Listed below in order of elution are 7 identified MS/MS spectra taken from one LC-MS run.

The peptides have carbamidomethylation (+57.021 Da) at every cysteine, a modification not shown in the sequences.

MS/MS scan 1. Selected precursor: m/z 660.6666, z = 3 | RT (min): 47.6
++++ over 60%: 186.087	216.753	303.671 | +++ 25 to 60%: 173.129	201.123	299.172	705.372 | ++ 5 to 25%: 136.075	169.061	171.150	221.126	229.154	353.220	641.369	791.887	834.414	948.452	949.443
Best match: ANLVVSETFANEGPTM(+15.99)KR (0.90)
Calculated mass: 1978.9782 Da; Organism: Streptococcus mutans; Observed mass: 1978.978 Da
Interpreted peaks: 186.087 -> b2 | 299.172 -> b3 | 705.372 -> y6 | 834.414 -> y7 | 169.061 -> b2-NH3 | 791.887 -> y14++ | 948.452 -> y8 | 641.369 -> y6-CH4SO

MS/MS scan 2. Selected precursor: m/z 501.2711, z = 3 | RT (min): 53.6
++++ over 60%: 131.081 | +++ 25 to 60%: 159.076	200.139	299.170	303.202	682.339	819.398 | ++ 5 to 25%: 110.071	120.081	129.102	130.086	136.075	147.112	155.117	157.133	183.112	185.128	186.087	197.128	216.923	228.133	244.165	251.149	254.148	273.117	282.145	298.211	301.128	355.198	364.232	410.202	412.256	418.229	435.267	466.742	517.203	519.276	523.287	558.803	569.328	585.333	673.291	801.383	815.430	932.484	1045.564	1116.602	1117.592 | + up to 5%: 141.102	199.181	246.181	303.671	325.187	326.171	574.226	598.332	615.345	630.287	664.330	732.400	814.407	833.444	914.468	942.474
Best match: SANIALIHYTDGVK (0.99)
Calculated mass: 1500.7936 Da; Organism: Streptococcus mutans; Observed mass: 1500.791 Da
Interpreted peaks: 131.081 -> a2 | 200.139 -> NI-CO internal | 819.398 -> y7 | 159.076 -> b2 | 682.339 -> y6 | 303.202 -> y3 | 299.170 -> ANI internal | 410.202 -> y7++ | 147.112 -> y1 | 228.133 -> NI internal | 110.071 -> imm H | 129.102 -> y1-H2O | 130.086 -> y1-NH3 | 519.276 -> y5 | 932.484 -> y8 | 558.803 -> y10++ | 418.229 -> y4 | 517.203 -> HYTD internal | 185.128 -> IA internal | 273.117 -> b3 | 1045.564 -> y9 | 1116.602 -> y10 | 157.133 -> IA-CO internal | 301.128 -> HY internal | 251.149 -> IH internal | 466.742 -> y8++ | 801.383 -> y7-H2O | 186.087 -> AN internal | 412.256 -> NIAL internal | 523.287 -> y9++ | 298.211 -> IAL internal | 136.075 -> imm Y | 435.267 -> ALIH internal | 364.232 -> LIH internal | 664.330 -> y6-H2O | 615.345 -> y11++ | 914.468 -> y8-H2O | 246.181 -> y2

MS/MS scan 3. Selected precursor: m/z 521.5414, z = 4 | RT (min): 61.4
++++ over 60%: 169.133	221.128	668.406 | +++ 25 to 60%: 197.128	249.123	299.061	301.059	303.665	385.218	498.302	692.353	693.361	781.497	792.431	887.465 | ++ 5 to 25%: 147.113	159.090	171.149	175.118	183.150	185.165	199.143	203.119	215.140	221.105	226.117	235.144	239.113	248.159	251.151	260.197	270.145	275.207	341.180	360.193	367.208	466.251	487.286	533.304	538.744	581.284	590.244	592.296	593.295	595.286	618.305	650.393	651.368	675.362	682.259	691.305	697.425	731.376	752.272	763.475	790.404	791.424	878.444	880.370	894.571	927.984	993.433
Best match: IPVYDDDKDKIIGIIHTK (0.90)
Calculated mass: 2082.1361 Da; Observed mass: 2082.136 Da
Interpreted peaks: 668.406 -> y6 | 781.497 -> y7 | 498.302 -> y4 | 887.465 -> y15++ | 385.218 -> y3 | 367.208 -> y3-H2O | 147.113 -> y1 | 590.244 -> PVYDD internal | 650.393 -> y6-H2O | 183.150 -> a2 | 894.571 -> y8 | 595.286 -> b10++ | 763.475 -> y7-H2O | 248.159 -> y2

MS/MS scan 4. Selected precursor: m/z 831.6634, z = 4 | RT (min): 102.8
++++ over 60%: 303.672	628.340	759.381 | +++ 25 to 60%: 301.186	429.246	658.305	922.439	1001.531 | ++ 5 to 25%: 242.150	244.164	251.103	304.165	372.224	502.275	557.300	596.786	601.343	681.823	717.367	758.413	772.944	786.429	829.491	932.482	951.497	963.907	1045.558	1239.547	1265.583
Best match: STGVFVHSFLDKNNILQIADDSYMAQGAGPK (0.90)
Calculated mass: 3322.6292 Da; Organism: Streptococcus mutans; Observed mass: 3322.624 Da
Interpreted peaks: 628.340 -> y7 | 759.381 -> y8 | 429.246 -> y5 | 301.186 -> y3 | 922.439 -> y9 | 1239.547 -> y12 | 242.150 -> LQ internal | 557.300 -> y6 | 244.164 -> y2 | 372.224 -> y4 | 304.165 -> GVF internal | 251.103 -> SY internal

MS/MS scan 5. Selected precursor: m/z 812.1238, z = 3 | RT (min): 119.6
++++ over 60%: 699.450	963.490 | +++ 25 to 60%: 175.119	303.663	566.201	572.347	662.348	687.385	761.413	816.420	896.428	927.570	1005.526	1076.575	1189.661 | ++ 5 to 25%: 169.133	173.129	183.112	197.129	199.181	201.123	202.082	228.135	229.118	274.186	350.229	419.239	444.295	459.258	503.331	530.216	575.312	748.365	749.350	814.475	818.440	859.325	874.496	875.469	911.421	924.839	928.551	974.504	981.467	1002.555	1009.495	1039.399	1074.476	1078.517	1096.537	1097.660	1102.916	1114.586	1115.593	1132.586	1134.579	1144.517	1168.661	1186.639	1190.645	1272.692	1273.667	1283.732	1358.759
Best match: AKLESFAAGVGTILLFEDQAVVR (0.90)
Calculated mass: 2433.3268 Da; Organism: Streptococcus mutans; Observed mass: 2433.350 Da
Interpreted peaks: 963.490 -> y8 | 1076.575 -> y9 | 175.119 -> y1 | 816.420 -> y7 | 572.347 -> y5 | 687.385 -> y6 | 1189.661 -> y10 | 874.496 -> b17++ | 1115.593 -> b12-NH3 | 1114.586 -> b12-H2O | 875.469 -> b9 | 1132.586 -> b12 | 274.186 -> y2 | 1358.759 -> b14 | 228.135 -> AGV internal | 183.112 -> b2-NH3 | 818.440 -> b8 | 444.295 -> y4
Probably mixed in: YGNKDVAYYNLEMLVSATLDR (3+, m/z 812.40): 575.312 -> y5 | 662.348 -> y6 | 748.365 -> b7 | 761.413 -> y7 | 911.421 -> b8 | 1134.579 -> y10

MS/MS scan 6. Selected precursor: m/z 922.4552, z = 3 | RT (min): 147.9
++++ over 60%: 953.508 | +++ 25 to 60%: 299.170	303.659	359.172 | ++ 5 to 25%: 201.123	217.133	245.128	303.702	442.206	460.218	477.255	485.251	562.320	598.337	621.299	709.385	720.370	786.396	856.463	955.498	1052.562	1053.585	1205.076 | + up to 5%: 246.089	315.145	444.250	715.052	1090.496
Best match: GIQWLSYGSMPFNTMVPFFTQVSK (0.90)
Calculated mass: 2764.3393 Da; Organism: Streptococcus mutans; Observed mass: 2764.344 Da
Interpreted peaks: 953.508 -> y8 | 299.170 -> b3 | 359.172 -> PFN internal | 1052.562 -> y9 | 720.370 -> PFFTQV internal | 217.133 -> PF-CO internal | 460.218 -> PFNT internal | 245.128 -> PF internal | 621.299 -> PFFTQ internal | 709.385 -> y6 | 477.255 -> y8++ | 562.320 -> y5 | 598.337 -> b5 | 856.463 -> y7 | 485.251 -> b4 | 201.123 -> LS internal | 444.250 -> y4-NH3 | 315.145 -> QW internal

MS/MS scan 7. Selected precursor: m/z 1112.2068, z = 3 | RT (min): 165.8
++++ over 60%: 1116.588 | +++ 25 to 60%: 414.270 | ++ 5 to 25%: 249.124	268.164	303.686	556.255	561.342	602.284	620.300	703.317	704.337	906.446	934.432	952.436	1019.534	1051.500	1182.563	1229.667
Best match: TFEELFQGVYALDWENYLPLGCQFPVAK (0.90)
Calculated mass: 3333.6056 Da; Organism: Streptococcus mutans; Observed mass: 3333.599 Da
Interpreted peaks: 1116.588 -> y10 | 414.270 -> y4 | 906.446 -> y8 | 1229.667 -> y11 | 703.317 -> PLGCQF internal | 1019.534 -> y9 | 1051.500 -> b9 | 602.284 -> b5-H2O | 556.255 -> PLGCQ internal | 249.124 -> b2 | 561.342 -> y5 | 952.436 -> b8 | 268.164 -> PLG internal | 620.300 -> b5 | 934.432 -> b8-H2O

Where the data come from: Sample origin: Streptococcus mutans serotype C. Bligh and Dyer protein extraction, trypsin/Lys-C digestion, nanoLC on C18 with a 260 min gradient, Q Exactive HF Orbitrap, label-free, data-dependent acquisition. Sample details: material: cytoplasmic membrane; medium: Terleckyj defined medium; genotype: wild type. Protease used: trypsin. Mass spectrometer: Q Exactive HF.